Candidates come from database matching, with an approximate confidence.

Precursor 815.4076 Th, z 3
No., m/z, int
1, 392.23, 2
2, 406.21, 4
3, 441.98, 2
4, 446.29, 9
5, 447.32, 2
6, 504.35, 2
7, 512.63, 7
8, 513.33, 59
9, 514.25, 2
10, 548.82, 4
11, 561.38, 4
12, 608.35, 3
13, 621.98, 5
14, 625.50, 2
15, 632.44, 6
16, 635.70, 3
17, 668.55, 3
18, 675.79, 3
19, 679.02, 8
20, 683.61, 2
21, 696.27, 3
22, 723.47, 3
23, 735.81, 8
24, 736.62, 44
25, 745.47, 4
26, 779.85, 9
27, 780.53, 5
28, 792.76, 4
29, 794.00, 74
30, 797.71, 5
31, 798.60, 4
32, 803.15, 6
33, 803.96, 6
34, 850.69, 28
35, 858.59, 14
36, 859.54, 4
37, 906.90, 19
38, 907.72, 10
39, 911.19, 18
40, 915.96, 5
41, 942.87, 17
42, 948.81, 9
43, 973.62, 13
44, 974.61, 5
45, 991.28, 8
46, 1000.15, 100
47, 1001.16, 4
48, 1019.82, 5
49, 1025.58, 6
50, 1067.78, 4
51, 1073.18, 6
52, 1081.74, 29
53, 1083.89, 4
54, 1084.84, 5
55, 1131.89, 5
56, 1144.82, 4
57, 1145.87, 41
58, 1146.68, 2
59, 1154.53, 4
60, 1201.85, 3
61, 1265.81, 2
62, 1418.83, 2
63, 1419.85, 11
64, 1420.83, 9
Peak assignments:
m/z 1000.15: b(17)^2+
m/z 794.00: b(13)^2+
m/z 513.33: b(8)^2+
m/z 736.62: b(12)^2+
m/z 1145.87: b(19)^2+
m/z 1081.74: b(18)^2+
m/z 850.69: b(14)^2+
m/z 906.90: b(15)^2+
m/z 942.87: b(16)^2+
m/z 858.59: y(7)
m/z 973.62: y(8)
m/z 1419.85: y(12)
m/z 1420.83: y(12) 13C
m/z 446.29: y(3)
m/z 679.02: b(11)^2+
m/z 1025.58: b(8)
m/z 632.44: y(5)
m/z 974.61: y(8) 13C
m/z 561.38: y(4)
m/z 745.47: y(6)
m/z 859.54: y(7) 13C
m/z 1201.85: y(10)
m/z 447.32: y(3) 13C
Peptide call: GYR(+10)R(+10)EEVDAFLDDIIADYQK(+8)
How sure: very strong
Formula: C89[13C]18H162N18[15N]10O36
Precursor error: -0.2 ppm
Matched intensity: 72%
Bond coverage: 11 of 19
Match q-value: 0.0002
Source protein: Cell cycle protein GpsB (gpsB, A6QGZ6)
Species: Staphylococcus aureus
Neutral mass: 2443.201 Da
Stretches of unproven order: G1-D8, A9-F10

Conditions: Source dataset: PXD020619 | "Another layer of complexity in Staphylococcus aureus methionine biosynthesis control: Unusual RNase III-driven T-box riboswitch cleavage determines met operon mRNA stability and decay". The sample was taken from Staphylococcus aureus subsp. aureus str. Newman. The sample: strain: Newman; material: cells; medium: chemically defined medium without methionine; treatment: methionine addition after methionine deprivation; dose: 10 mM methionine. Proteins were proteolysed with trypsin. Fragment m/z values are accurate only to about 0.5.